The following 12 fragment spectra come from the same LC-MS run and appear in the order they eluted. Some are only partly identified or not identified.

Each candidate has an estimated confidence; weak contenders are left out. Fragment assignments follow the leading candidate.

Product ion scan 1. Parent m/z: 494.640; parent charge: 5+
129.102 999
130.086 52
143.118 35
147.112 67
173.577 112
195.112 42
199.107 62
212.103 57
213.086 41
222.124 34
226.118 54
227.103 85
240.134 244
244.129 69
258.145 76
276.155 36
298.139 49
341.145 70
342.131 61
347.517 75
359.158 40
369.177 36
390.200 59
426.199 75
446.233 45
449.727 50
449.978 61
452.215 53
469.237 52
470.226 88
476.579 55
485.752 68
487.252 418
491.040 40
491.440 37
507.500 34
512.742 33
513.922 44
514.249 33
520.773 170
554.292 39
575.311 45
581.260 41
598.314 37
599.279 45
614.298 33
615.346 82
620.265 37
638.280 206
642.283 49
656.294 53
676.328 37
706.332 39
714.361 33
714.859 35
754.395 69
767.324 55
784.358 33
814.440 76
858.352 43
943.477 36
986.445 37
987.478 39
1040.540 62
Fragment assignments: y1-H2O (129.10); y1-NH3 (130.09); y1 (147.11); int(PE-CO) (199.11); int(PN) (212.10); int(PD) (213.09); int(PE) (227.10); y4^2 (244.13); y2-H2O (258.15); y2 (276.16); int(PEA) (298.14); int(PNE) (341.15); int(PDE) (342.13); y9^3 (347.52); y3 (390.20); b4-H2O (426.20); y4-H2O (469.24); y4-NH3 (470.23); y13^3 (476.58); y4 (487.25); prec-H2O^5 (491.04); y9^2 (520.77); int(PEAQK) (554.29); y5-NH3 (598.31); y5 (615.35); b6-H2O (638.28); b6 (656.29); y13^2 (714.36); y13^2 iso1 (714.86); b7-H2O (767.32); y7 (814.44); y8 (943.48); y9 (1040.54)
Peptide candidates:
1. EGEKPDEKESGDKPEAQKPNEK	high

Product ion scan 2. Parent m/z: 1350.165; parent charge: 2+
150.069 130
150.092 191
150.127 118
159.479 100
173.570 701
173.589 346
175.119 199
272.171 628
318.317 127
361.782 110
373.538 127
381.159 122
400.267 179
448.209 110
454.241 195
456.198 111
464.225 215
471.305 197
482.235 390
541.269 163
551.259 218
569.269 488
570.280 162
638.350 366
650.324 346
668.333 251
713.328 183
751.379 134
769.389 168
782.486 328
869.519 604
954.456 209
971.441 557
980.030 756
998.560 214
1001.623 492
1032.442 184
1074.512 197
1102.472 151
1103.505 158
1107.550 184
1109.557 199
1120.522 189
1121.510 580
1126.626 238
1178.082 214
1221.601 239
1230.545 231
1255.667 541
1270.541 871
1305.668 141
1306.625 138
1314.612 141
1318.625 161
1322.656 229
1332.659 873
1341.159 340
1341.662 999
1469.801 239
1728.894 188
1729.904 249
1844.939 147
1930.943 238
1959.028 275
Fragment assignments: y1 (175.12); y2 (272.17); y3 (400.27); a5 (454.24); b5-H2O (464.23); y4 (471.31); b5 (482.24); a6 (541.27); b6-H2O (551.26); b6 (569.27); b7-H2O (650.32); b7 (668.33); b8-H2O (751.38); b8 (769.39); y7 (782.49); y8 (869.52); b10 (971.44); y9 (998.56); b11 (1102.47); y20^2 (1109.56); y10 (1126.63); y21^2 (1178.08); y22^2 (1221.60); b12 (1230.55); y11 (1255.67); prec-H2O^2 (1341.16); prec-NH3^2 (1341.66); y13 (1469.80); y15 (1728.89); y15 iso1 (1729.90); y17 (1930.94)
Peptide candidates:
1. SGISHSVTSDMQTIEQESPTLAKPR	very high

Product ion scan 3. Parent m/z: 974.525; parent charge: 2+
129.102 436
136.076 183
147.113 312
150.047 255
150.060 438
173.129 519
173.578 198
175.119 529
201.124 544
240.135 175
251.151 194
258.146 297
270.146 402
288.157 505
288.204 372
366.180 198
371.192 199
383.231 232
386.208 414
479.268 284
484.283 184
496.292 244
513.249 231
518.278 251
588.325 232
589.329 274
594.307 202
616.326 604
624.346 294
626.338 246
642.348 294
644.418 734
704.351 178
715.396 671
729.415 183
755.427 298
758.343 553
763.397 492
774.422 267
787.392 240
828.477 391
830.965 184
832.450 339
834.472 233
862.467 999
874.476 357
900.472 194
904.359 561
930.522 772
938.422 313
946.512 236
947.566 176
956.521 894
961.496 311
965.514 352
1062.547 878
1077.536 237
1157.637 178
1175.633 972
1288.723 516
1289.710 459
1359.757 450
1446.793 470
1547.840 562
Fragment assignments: y1-H2O (129.10); y1 (147.11); a2 (173.13); b2 (201.12); y2-H2O (258.15); b3-H2O (270.15); b3 (288.16); b4-H2O (383.23); b5-H2O (484.28); y4 (518.28); y10^2 (588.33); b6 (589.33); b7-H2O (642.35); y6 (704.35); y13-NH3^2 (715.40); b8-H2O (755.43); y14^2 (774.42); y15^2 (830.97); y7 (832.45); y16^2 (874.48); y8 (961.50); prec-H2O^2 (965.51); y9 (1062.55); y10-H2O (1157.64); y10 (1175.63); y11 (1288.72); b13 (1359.76); y13 (1446.79); y14 (1547.84)
Peptide candidates:
1. SISLTSALLTEKDAELEK	very high

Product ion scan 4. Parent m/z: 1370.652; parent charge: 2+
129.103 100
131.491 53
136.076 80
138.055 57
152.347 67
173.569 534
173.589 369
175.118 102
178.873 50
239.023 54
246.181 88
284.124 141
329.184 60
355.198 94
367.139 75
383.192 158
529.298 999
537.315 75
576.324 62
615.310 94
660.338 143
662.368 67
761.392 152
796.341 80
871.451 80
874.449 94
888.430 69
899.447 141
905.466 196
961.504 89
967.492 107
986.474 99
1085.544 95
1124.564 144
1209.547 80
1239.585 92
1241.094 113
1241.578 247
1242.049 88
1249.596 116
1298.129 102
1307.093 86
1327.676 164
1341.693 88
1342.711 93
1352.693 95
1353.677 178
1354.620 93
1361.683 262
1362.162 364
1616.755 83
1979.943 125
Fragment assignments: y1-H2O (129.10); Y immonium (136.08); y2 (246.18); int(PGE) (284.12); int(SQL) (329.18); int(PGEV) (383.19); y5 (529.30); b6 (615.31); y6 (660.34); y7 (761.39); b8 (899.45); y9 (961.50); b9 (986.47); b10 (1085.54); y10 (1124.56); y11 (1239.59); prec-NH3^2 (1362.16); b15 (1616.76); b18 (1979.94)
Peptide candidates:
1. ASQSQLFHSVTDTVDYSLTMPGEVK	high

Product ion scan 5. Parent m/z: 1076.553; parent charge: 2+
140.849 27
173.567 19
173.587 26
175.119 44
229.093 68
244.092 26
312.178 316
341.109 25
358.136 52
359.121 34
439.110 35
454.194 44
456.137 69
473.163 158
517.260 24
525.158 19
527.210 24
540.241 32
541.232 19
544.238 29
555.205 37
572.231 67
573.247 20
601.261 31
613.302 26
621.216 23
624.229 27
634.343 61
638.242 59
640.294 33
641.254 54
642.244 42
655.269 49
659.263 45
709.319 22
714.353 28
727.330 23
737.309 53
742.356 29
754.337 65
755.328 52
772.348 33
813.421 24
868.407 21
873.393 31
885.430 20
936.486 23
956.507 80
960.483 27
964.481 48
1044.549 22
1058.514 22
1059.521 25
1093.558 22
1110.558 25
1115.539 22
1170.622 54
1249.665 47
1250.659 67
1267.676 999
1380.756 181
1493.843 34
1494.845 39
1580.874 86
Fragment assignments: y1 (175.12); b2 (229.09); int(NE) (244.09); y2 (312.18); b3-NH3 (341.11); b3 (358.14); int(NED) (359.12); b4-NH3 (456.14); b4 (473.16); a5 (544.24); b5-NH3 (555.21); b5 (572.23); y5 (613.30); y11^2 (634.34); b6-H2O (641.25); b6 (659.26); b7-H2O (754.34); b7 (772.35); y7 (813.42); b8-NH3 (868.41); b8 (885.43); y8 (960.48); b9-H2O (964.48); y10 (1170.62); y11-H2O (1249.67); y11-NH3 (1250.66); y11 (1267.68); y12 (1380.76); y13 (1493.84); y13 iso1 (1494.85); y14 (1580.87)
Peptide candidates:
1. NNEDVSIIPPLFTVSVDHR	very high

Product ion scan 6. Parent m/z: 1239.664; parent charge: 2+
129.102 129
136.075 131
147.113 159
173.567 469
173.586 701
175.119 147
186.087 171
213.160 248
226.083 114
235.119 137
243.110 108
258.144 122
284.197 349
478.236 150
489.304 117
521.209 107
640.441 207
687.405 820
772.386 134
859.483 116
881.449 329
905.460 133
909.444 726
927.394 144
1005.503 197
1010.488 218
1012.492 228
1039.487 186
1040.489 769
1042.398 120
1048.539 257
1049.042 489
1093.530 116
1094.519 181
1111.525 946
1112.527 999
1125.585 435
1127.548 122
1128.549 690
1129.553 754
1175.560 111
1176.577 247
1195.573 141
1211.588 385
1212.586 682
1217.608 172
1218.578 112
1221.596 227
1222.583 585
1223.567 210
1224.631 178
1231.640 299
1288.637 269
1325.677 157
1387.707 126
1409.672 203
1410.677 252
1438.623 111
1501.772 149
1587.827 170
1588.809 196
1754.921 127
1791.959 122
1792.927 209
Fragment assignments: y1-H2O (129.10); y1 (147.11); b2 (213.16); y2-NH3 (258.14); b3 (284.20); y4 (489.30); y6 (687.41); y19^2 (1048.54); y19^2 iso1 (1049.04)
Peptide candidates:
1. LVAVPHGNDIASLFELDPTTLQK	high

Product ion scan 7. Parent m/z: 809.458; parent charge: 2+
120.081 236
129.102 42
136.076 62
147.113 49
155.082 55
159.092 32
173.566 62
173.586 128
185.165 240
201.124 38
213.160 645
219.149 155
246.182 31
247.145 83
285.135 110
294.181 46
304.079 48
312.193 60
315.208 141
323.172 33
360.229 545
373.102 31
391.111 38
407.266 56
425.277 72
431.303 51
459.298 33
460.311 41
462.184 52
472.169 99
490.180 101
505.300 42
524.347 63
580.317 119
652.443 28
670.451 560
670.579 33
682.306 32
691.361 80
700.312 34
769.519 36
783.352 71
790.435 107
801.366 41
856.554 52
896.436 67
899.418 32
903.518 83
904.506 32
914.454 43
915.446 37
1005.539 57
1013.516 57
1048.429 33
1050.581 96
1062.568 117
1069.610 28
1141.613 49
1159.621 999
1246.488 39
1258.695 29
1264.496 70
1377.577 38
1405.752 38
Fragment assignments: F immonium (120.08); y1-H2O (129.10); y1 (147.11); int(PG) (155.08); a2 (185.17); b2 (213.16); int(VF-CO) (219.15); y2 (246.18); int(VF) (247.15); int(PLT-H2O) (294.18); int(PGC(+45.99)) (304.08); int(PLT) (312.19); b3 (360.23); int(PGC(+45.99)S) (391.11); int(PLTI) (425.28); a4 (431.30); b4 (459.30); y4 (460.31); int(PGC(+45.99)SV) (490.18); int(PLTIV) (524.35); y11^2 (580.32); y6-H2O (652.44); y6 (670.45); y7 (769.52); y8 (856.55); y9 (1005.54); y10 (1062.57); y11-H2O (1141.61); y11 (1159.62); y12 (1258.70); y13 (1405.75)
Peptide candidates:
1. IVFVPGC(+45.99)SVPLTIVK	very high

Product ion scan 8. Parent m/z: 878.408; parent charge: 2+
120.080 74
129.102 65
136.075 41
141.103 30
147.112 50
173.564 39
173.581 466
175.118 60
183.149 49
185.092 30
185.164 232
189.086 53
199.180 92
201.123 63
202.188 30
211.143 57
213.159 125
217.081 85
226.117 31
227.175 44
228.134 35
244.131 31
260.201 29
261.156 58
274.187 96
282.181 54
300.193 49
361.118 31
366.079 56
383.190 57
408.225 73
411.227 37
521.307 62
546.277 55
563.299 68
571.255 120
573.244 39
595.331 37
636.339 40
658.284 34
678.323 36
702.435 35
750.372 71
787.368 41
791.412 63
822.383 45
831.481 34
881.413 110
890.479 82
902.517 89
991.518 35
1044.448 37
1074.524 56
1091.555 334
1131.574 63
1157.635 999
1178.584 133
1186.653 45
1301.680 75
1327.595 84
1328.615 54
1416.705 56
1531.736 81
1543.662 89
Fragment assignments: F immonium (120.08); y1-H2O (129.10); y1 (147.11); a2 (185.16); b2 (213.16); y2-NH3 (244.13); y2 (261.16); b3-H2O (282.18); b3 (300.19); int(MND) (361.12); int(SEC(+45.99)) (366.08); y3 (408.23); b4-H2O (411.23); y4 (521.31); y9^2 (546.28); int(PLMND) (571.26); y5 (636.34); y6 (750.37); y7 (881.41); y9-NH3 (1074.52); y9 (1091.56); y10 (1178.58); y11 (1327.60); y13 (1543.66)
Peptide candidates:
1. VLSEC(+45.99)SPLMNDIFNK	very high

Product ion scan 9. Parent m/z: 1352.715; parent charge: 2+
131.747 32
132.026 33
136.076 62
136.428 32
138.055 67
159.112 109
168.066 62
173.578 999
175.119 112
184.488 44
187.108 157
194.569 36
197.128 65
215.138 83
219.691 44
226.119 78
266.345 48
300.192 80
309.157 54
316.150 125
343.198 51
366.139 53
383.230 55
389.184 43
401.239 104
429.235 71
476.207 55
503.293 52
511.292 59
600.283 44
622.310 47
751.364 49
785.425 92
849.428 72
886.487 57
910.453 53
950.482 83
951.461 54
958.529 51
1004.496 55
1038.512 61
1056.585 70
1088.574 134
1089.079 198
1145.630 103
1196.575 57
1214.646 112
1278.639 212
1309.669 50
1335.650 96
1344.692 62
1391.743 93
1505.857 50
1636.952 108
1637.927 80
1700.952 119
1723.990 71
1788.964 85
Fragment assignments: Y immonium (136.08); a2 (159.11); y1 (175.12); b2 (187.11); int(PGA) (226.12); b3 (300.19); int(LTQ) (343.20); b4-H2O (383.23); int(PGAY) (389.18); b4 (401.24); y4 (503.29); b5-H2O (511.29); y7-CH4SO (785.43); y7 (849.43); y8 (950.48); b10 (1004.50); y20^2 (1088.57); y20^2 iso1 (1089.08); y11-CH4SO (1214.65); y11 (1278.64); y12 (1391.74); y15 (1700.95)
Peptide candidates:
1. SVLTQPGAYSPVLISQLTQM(+15.99)ASQLR	high

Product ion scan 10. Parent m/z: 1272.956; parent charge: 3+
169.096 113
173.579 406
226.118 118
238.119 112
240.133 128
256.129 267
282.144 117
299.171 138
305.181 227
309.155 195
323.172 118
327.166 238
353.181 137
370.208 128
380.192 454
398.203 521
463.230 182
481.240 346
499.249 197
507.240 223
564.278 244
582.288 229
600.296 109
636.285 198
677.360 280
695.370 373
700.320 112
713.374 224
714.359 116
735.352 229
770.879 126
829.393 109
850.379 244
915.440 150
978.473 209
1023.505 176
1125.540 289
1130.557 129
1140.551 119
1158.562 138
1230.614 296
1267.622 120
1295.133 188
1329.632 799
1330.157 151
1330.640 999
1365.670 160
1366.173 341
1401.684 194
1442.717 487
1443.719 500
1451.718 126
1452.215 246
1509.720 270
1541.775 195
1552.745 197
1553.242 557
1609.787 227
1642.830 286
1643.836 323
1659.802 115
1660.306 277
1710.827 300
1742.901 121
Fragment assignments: int(PA) (169.10); int(GPA) (226.12); b3-H2O (238.12); int(PAA) (240.13); b3 (256.13); a4 (299.17); y3 (305.18); b4-H2O (309.16); b4 (327.17); a5 (370.21); b5-H2O (380.19); b5 (398.20); b6-H2O (481.24); b6 (499.25); y5 (507.24); b7-H2O (582.29); b7 (600.30); y6 (636.29); b8-H2O (695.37); y7 (735.35); y8 (850.38); b10 (915.44); y9 (978.47); y10 (1125.54); b13-H2O (1140.55); b13 (1158.56); y12 (1329.63); y25^2 (1330.16); y12 iso1 (1330.64); y26^2 (1365.67); y26^2 iso1 (1366.17); y13 (1442.72); y13 iso1 (1443.72); y28^2 (1451.72); y28^2 iso1 (1452.22); y14 (1541.78); y30^2 (1552.75); y30^2 iso1 (1553.24); y15 (1642.83); y15 iso1 (1643.84); y32^2 (1659.80); y32^2 iso1 (1660.31)
Peptide candidates:
1. TGPAATTLSDTAAAESLVDSSEVTVIGFFKDVESDSAK	very high

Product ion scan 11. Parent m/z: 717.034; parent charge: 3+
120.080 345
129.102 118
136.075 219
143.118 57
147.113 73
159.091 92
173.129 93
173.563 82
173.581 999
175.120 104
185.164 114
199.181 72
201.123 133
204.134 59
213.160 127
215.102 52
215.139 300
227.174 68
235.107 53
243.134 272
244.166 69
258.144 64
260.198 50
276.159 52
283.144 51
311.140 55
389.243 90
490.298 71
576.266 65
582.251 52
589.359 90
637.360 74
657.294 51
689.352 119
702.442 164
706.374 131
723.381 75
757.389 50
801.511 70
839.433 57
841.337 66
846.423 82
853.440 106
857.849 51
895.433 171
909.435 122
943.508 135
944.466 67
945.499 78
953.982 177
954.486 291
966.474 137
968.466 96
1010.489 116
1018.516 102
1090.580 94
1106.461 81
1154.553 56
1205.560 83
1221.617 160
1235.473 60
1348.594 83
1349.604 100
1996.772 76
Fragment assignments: y1-H2O (129.10); y1 (147.11); a2 (215.14); b2 (243.13); y2-H2O (258.14); y2 (276.16); y3 (389.24); y5 (589.36); y6 (702.44); y7 (801.51); b7-H2O (839.43); y16^2 (953.98); y16^2 iso1 (954.49); y17^2 (1018.52); b11 (1348.59); b11 iso1 (1349.60)
Peptide candidates:
1. IETELRDIC(+45.99)NDVLSLLEK	high

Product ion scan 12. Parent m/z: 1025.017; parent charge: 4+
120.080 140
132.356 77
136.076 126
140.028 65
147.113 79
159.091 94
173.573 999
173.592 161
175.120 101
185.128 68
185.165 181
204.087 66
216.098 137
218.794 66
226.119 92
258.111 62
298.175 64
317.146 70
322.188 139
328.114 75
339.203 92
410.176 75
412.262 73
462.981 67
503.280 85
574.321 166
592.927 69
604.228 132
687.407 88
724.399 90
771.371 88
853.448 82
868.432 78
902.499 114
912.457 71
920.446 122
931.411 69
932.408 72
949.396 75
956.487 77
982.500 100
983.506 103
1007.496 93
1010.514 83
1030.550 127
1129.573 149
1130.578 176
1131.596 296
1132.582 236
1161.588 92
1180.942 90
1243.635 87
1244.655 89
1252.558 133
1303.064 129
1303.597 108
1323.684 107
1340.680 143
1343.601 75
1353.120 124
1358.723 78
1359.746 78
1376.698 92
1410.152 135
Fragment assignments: F immonium (120.08); Y immonium (136.08); y1 (147.11); a2 (185.17); int(TQS) (317.15); int(PDD) (328.11); y4 (503.28); y5 (574.32); int(PDDFE) (604.23); y6 (687.41); y15^2 (853.45); y8 (902.50); y18-NH3^2 (1010.51); y9 (1030.55); y10 (1131.60); y12 (1358.72)
Peptide candidates:
1. IVPDDFETM(+15.99)LNSNINDLLMVTYLANLTQSQIALNEK	low
2. IVPDDFETMLNSNINDLLM(+15.99)VTYLANLTQSQIALNEK	very low
Positional isomers that this scan does not fully resolve.

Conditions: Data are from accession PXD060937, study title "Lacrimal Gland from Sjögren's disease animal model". This sample is of Mus musculus origin. Lacrimal glands lysed in 8 M urea buffer, sonicated; 200 µg protein digested with trypsin/Lys-C on S-Trap; nanoLC (C18, 120 min gradient) on Orbitrap Fusion, DDA top-20 HCD, label-free quantitation. Recorded for this sample: material: lacrimal gland; strain: BALB/c; health: healthy control; time: 38 weeks of age; extract: urea lysate, S-Trap tryptic digest. The digest was prepared with trypsin. Instrument: Orbitrap Fusion ETD (fragmentation by HCD).